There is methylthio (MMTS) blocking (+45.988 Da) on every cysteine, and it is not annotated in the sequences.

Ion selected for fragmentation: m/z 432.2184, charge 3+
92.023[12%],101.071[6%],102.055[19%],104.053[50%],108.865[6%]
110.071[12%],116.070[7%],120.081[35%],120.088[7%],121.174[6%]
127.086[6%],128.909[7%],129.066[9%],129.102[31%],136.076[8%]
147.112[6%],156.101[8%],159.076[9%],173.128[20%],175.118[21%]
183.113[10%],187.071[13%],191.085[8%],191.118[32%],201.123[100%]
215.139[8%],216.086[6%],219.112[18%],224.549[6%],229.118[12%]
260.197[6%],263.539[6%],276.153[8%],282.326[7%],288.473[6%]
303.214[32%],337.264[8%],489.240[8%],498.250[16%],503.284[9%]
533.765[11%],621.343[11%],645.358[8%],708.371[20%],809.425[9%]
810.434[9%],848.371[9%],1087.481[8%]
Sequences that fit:
1. DLAGETSGNFKR (prob. 0.99)
Modifications: none; Molecular formula: C54H87N17O20; Precursor mass error: +1.6 ppm; Share of listed intensity explained: 48%; Bond coverage: 7 of 11; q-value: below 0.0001; Species: Diaphorina citri; Residues the ladder does not order: D1-L2, G4-E5, G8-F10
Fragment matches: {"175.12": "y1", "303.21": "y2", "621.34": "y5", "708.37": "y6", "809.43": "y7", "498.25": "y9^2", "533.77": "y10^2", "229.12": "b2", "489.24": "y9-H2O^2", "201.12": "a2", "101.07": "int. AG-CO", "129.07": "int. AG", "159.08": "int. GE-CO", "187.07": "int. GE", "102.06": "immonium E", "120.08": "immonium F"}

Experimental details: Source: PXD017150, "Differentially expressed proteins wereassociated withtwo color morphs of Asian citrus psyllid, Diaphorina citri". Material from Diaphorina citri was analysed. The study compares protein profiles of blue and non-blue (gray and yellow) color morphs of the Asian citrus psyllid, which differ in flight capacity and in how efficiently they transmit the Huanglongbing-associated bacterium. It also asks how infection with that bacterium changes the abundance of immunity-related proteins in each morph. Protease used: trypsin. Note that the instrument was Q Exactive.